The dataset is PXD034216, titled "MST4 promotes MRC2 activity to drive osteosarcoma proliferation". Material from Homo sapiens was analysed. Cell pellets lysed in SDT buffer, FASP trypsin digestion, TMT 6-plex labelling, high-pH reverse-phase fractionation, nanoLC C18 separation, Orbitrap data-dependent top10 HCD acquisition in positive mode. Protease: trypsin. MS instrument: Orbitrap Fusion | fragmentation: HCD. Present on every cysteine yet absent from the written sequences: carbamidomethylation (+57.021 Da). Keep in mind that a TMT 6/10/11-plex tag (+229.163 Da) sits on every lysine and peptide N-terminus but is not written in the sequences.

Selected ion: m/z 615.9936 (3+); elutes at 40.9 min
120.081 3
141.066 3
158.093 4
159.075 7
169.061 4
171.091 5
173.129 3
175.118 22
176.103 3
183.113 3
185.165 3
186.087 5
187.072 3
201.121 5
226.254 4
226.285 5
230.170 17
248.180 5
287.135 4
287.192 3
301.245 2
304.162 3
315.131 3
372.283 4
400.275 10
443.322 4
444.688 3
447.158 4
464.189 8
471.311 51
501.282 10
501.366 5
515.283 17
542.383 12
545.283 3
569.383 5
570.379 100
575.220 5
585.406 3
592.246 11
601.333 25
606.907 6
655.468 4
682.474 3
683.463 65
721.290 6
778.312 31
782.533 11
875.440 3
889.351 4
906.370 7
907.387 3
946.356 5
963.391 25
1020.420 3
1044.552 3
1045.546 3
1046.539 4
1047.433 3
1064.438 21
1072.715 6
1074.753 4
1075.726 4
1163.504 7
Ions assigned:
175.118 → y1
304.162 → y2
464.189 → y3
592.246 → y4
721.290 → y5
778.312 → y6
906.370 → y7
963.391 → y8
1064.438 → y9
1163.504 → y10
287.192 → b1
400.275 → b2
471.311 → b3
570.379 → b4
683.463 → b5
782.533 → b6
158.093 → y1-NH3
287.135 → y2-NH3
575.220 → y4-NH3
889.351 → y7-NH3
444.688 → y7-H2O²⁺
372.283 → a2
542.383 → a4
655.468 → a5
141.066 → int. TG-H2O
159.075 → int. TG
169.061 → int. GE-H2O
173.129 → int. VT-CO
183.113 → int. VT-H2O
186.087 → int. GQ
187.072 → int. GE
201.121 → int. VT
315.131 → int. QGE
230.170 → tag ion
Peptide: GIAVIVTGQGEQCER, 0.99
Mods: only the fixed ones
Molecular formula: C74[13C]4H133N22[15N]O26S
Mass error: -1.5 ppm
Matched intensity: 76%
Organism: Homo sapiens
Neutral mass: 1844.959 Da
Stretches of unproven order: none